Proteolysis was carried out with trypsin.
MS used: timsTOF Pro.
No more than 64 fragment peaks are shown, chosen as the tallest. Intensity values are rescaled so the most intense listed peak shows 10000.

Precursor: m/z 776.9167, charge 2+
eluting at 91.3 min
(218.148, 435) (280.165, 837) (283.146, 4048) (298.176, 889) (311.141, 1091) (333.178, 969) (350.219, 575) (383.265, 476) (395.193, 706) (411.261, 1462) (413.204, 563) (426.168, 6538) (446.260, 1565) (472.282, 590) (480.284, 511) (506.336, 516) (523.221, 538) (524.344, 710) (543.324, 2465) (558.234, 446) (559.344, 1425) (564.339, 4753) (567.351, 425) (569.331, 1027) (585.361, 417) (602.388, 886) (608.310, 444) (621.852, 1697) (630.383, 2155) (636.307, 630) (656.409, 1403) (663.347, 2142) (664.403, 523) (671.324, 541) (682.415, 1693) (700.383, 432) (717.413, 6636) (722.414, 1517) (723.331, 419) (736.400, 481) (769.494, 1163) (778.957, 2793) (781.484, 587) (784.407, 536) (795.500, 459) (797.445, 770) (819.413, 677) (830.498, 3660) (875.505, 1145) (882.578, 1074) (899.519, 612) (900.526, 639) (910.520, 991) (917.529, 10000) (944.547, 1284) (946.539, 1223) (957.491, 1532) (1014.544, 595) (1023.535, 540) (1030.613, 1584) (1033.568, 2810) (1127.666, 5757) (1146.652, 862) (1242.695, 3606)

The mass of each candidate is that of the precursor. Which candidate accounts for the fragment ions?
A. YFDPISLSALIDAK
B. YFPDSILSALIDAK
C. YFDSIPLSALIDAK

Option A, YFDPISLSALIDAK.

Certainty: 0.99
Labelled peaks: 218.148 = y2 | 280.165 = internal-PIS-H2O | 283.146 = a2 | 298.176 = internal-PIS | 311.141 = b2 | 333.178 = y3 | 411.261 = internal-PISL | 413.204 = internal-DPIS | 426.168 = b3 | 446.260 = y4 | 523.221 = b4 | 559.344 = y5 | 564.339 = y11++ | 569.331 = internal-PISLSA | 608.310 = a5 | 621.852 = y12++ | 630.383 = y6 | 636.307 = b5 | 700.383 = y7-NH3 | 717.413 = y7 | 723.331 = b6 | 830.498 = y8 | 899.519 = y9-H2O | 900.526 = y9-H2O 13C | 917.529 = y9 | 1030.613 = y10 | 1127.666 = y11 | 1242.695 = y12